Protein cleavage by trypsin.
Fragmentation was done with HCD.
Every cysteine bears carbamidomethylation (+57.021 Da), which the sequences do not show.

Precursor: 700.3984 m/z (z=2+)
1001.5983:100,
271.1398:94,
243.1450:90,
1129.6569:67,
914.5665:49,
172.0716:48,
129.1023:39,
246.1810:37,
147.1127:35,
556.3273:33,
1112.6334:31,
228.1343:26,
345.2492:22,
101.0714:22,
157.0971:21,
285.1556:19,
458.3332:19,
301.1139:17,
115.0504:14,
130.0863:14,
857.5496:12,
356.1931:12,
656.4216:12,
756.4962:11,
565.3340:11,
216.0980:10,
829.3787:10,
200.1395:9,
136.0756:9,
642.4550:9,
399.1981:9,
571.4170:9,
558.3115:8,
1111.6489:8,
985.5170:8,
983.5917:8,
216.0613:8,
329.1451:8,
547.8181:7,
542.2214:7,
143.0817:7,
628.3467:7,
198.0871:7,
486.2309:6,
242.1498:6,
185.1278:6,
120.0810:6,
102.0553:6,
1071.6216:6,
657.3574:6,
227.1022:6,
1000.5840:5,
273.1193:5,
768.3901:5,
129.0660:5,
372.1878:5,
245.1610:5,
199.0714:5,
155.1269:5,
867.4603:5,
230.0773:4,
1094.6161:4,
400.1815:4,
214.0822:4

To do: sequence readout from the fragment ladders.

Neutral precursor mass: 1398.782 Da, from m/z 700.3984 at charge 2+.

With water plus a proton (19.018) as the starting point, the y ladder from the C-terminus reads:
y1 147.1127: +128.0949 = K
y2 246.1810: +99.0683 = V
y3 345.2492: +99.0682 = V
y4 458.3332: +113.0840 = L/I
y5 571.4170: +113.0838 = L/I
y6 642.4550: +71.0380 = A
y7 756.4962: +114.0412 = N
y8 857.5496: +101.0534 = T
y9 914.5665: +57.0169 = G
y10 1001.5983: +87.0318 = S
y11 1129.6569: +128.0586 = Q
Delta mass, final y ion to intact peptide (MH+): 270.13 = a gap, perhaps N + R

b ions, from the N-terminus, starting at a proton (1.007):
b? 115.0504: +114.0431 = perhaps N, or G + G
b? 172.0716: +57.0212 = G
b? 271.1398: +99.0682 = V
b? 399.1981: +128.0583 = Q
b? 486.2309: +87.0328 = S
b? 829.3787: +343.1478 = a stretch that the mass alone does not identify

Partial sequence: <gap 114.0431>GVQSGTNALLVVK. Mass does not tell L from I, so L stands for either.

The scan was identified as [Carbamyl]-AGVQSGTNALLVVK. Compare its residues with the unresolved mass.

The gap of 114.0431 is [Carbamyl]-A, calculated 114.043.
Total: 1398.783 Da calculated, 1398.782 Da from the precursor.

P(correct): 99%
Matched peaks:
- 101.0714: immonium Q
- 115.0504: b1
- 129.1023: y1-H2O
- 130.0863: y1-NH3
- 147.1127: y1
- 157.0971: int. GV
- 172.0716: b2
- 185.1278: int. AL
- 198.0871: int. QS-H2O
- 200.1395: int. VQ-CO
- 216.0980: int. QS
- 228.1343: int. VQ
- 243.1450: a3
- 246.1810: y2
- 271.1398: b3
- 273.1193: int. QSG
- 285.1556: int. GVQ
- 345.2492: y3
- 372.1878: int. GVQS
- 399.1981: b4
- 458.3332: y4
- 486.2309: b5
- 556.3273: y11-H2O 2+
- 565.3340: y11 2+
- 571.4170: y5
- 642.4550: y6
- 756.4962: y7
- 829.3787: b9
- 857.5496: y8
- 914.5665: y9
- 983.5917: y10-H2O
- 1001.5983: y10
- 1111.6489: y11-H2O
- 1112.6334: y11-NH3
- 1129.6569: y11